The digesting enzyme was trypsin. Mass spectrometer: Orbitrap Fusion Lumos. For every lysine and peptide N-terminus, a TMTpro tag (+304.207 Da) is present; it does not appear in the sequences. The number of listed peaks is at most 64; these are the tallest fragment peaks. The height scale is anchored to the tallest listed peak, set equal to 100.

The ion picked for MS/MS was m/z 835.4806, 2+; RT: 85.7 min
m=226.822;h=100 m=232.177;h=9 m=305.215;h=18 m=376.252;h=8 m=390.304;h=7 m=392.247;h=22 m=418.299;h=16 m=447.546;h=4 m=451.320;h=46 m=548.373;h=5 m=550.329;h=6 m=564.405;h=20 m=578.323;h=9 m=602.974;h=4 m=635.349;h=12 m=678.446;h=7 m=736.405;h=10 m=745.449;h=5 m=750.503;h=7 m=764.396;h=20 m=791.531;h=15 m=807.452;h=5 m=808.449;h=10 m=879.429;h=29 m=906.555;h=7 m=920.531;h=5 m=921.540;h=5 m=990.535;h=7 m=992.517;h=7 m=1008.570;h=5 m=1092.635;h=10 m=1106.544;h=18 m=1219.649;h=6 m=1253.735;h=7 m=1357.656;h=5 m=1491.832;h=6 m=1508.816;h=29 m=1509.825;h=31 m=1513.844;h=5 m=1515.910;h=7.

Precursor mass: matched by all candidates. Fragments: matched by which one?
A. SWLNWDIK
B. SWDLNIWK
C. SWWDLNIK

C - SWWDLNIK.

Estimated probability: 99%
Peak labels: 305.22 tag ion; 392.25 b1; 451.32 y1; 550.33 a2; 564.41 y2; 578.32 b2; 678.45 y3; 736.41 a3; 764.40 b3; 791.53 y4; 879.43 b4; 906.56 y5; 992.52 b5; 1092.64 y6; 1106.54 b6; 1219.65 b7